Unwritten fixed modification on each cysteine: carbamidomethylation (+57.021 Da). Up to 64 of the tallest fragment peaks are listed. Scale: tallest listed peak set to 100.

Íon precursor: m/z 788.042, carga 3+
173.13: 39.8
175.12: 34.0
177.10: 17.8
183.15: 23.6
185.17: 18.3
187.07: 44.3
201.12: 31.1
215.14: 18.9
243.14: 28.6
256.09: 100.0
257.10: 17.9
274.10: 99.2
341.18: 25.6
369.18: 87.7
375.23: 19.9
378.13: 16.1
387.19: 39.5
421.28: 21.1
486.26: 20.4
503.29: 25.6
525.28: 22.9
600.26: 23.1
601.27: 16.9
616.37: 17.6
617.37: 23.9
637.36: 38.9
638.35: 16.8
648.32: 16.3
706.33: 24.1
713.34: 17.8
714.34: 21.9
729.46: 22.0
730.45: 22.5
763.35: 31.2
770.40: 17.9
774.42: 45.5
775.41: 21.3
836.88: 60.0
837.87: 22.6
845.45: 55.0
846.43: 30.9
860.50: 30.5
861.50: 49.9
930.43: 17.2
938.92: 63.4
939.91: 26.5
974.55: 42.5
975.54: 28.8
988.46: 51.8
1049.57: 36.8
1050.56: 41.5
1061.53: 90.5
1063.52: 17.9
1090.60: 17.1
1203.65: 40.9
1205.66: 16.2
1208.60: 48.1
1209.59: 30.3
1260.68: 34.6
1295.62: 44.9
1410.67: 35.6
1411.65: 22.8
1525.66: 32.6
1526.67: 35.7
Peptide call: DASIVGFFDDSFSEAHSEFLK(me)
Chance of being right: 70%
Also possible: DASIVGFFDDSFSEAHSE(me)FLK (confidence 15%)
Matched peaks under the best match:
  173.13 int(SI-CO)
  187.07 b2
  201.12 int(SI)
  256.09 b3-H2O
  274.10 b3
  369.18 b4-H2O
  378.13 int(FDD)
  387.19 b4
  421.28 y3
  486.26 b5
  525.28 b6-H2O
  637.36 y5
  648.32 y11^2+
  763.35 y13^2+
  774.42 y6
  836.88 y14^2+
  845.45 y7
  930.43 y16-NH3^2+
  938.92 y16^2+
  988.46 y17^2+
  1061.53 y9
  1208.60 y10
  1295.62 y11
  1410.67 y12

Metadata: Taxon: Homo sapiens. Sample conditions: material: kidney biopsy, formalin-fixed paraffin-embedded; clinical group: focal segmental glomerulosclerosis (children). The digestion used trypsin. The fragmentation method was HCD, and the measurements were made on Q Exactive HF.